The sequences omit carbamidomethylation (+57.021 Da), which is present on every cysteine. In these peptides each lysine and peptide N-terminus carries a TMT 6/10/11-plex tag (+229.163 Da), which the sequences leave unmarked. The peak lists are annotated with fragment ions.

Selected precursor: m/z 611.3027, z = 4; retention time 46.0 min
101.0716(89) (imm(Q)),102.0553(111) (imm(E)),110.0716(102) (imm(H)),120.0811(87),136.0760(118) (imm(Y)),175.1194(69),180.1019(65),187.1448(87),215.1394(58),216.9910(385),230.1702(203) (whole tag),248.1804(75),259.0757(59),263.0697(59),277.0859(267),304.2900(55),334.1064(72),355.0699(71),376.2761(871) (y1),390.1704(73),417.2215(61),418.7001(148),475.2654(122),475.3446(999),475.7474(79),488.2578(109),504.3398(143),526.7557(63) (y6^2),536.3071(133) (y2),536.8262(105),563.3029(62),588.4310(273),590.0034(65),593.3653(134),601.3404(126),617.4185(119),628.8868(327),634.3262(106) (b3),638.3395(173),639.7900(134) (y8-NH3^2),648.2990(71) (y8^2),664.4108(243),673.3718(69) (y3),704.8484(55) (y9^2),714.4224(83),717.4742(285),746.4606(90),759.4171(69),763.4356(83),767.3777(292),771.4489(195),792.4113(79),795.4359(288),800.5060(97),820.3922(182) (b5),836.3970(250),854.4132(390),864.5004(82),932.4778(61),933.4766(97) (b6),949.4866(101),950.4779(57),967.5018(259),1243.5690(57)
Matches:
- SWMEGLTLQDYSEHCK: 99%
PTMs: only the fixed ones
Formula: C101[13C]8H166N24[15N]2O33S2
Calculated mass: 2441.1761 Da
Share of listed intensity explained: 24%
Backbone bonds with an ion: 9 of 15
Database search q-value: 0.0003

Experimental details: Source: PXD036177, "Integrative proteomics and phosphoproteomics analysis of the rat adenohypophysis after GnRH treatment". Taxonomy: Rattus norvegicus. Conditions of this sample: material: adenohypophysis; multiplexed conditions: negative control and GnRH (gonadorelin) treated. For digestion, trypsin was used. Spectra from Q Exactive HF, fragmentation method HCD.